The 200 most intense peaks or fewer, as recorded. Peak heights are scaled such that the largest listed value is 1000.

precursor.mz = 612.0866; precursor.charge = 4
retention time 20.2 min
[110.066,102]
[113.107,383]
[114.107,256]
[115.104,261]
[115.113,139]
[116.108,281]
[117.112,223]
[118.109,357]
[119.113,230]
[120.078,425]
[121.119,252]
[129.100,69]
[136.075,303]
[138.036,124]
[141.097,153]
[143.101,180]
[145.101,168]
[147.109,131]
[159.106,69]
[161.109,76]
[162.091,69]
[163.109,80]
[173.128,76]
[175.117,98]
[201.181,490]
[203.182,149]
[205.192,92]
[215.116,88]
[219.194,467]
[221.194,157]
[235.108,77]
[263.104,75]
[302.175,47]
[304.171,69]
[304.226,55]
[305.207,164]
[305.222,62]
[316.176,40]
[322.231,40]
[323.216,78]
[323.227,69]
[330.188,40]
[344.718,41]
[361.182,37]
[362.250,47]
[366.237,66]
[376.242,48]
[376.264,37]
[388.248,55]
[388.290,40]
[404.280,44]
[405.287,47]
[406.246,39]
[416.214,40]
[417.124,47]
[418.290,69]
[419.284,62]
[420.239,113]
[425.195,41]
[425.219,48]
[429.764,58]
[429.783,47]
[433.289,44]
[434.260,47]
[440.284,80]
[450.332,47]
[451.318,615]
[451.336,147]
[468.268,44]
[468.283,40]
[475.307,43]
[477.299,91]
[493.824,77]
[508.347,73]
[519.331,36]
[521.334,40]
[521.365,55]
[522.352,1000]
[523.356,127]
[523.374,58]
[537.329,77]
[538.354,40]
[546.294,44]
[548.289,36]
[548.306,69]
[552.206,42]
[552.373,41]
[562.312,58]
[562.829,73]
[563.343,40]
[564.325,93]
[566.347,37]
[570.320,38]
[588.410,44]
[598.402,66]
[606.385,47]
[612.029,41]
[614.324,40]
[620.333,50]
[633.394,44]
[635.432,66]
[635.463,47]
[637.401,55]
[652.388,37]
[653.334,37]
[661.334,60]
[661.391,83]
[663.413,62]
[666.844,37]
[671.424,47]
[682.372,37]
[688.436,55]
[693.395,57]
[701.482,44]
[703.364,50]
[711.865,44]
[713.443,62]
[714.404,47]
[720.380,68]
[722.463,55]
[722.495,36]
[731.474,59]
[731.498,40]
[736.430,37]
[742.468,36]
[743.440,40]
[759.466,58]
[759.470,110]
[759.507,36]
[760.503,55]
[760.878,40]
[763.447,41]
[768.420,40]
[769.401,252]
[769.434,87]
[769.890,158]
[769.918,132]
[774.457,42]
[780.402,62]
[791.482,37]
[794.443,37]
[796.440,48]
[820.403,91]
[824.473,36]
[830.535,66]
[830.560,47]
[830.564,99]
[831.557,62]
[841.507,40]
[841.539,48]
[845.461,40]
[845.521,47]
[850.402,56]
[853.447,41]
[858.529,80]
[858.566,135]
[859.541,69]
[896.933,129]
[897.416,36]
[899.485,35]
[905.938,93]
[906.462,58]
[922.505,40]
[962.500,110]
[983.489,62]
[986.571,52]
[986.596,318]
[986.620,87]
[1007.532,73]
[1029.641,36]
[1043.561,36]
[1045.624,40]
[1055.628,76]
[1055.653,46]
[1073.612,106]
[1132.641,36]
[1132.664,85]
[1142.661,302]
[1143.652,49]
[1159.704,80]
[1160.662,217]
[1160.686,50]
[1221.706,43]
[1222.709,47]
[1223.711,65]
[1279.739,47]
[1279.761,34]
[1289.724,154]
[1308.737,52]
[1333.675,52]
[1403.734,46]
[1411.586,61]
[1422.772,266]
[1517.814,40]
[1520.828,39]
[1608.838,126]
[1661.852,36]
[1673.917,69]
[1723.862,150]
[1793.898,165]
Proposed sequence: [+304.2054]-RLNAVQSSFDDADSIAK[+304.2054]
Confidence: firm, 99%
Lower-ranked matches: none
Modified residues: an iTRAQ 8-plex tag on the N-terminus and an iTRAQ 8-plex tag on K17 | Calculated mass: 2444.3121 Da | Precursor error: +2.1 ppm | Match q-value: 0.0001 | Protein: NAD(P)-binding domain-containing protein (Ahy_B03g068348, A0A445A9P7) | Residues: 160-176 | Protein's organism: Arachis hypogaea | Neutral mass: 2444.317 Da
Peaks accounted for: 451.318 y1, 522.352 y2, 635.432 y3, 722.463 y4, 688.436 b3, 344.718 b3^2, 759.470 b4, 858.529 b5, 986.596 b6, 1073.612 b7, 537.329 b7^2, 1160.662 b8, 1422.772 b10, 769.401 b11^2, 1608.838 b12, 1723.862 b13, 905.938 b14^2, 962.500 b15^2, 841.507 b5-NH3, 1055.628 b7-H2O, 1142.661 b8-H2O, 1289.724 b9-H2O, 703.364 b10-NH3^2, 760.878 b11-NH3^2, 896.933 b14-H2O^2, 897.416 b14-NH3^2, 731.474 a4, 1132.664 a8, 417.124 DDAD internal, 113.107 reporter ion, 114.107 reporter ion, 115.104 reporter ion, 115.113 reporter ion, 116.108 reporter ion, 117.112 reporter ion, 118.109 reporter ion, 119.113 reporter ion, 121.119 reporter ion, 523.356 y2 13C

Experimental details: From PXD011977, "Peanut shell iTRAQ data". Sample origin: Arachis hypogaea. Recorded for this sample: run type: fraction series; material: shell; extract: high-pH reversed-phase peptide fraction; itraq channels: mixed treatment conditions. Cleaved with trypsin. The data come from TripleTOF 5600.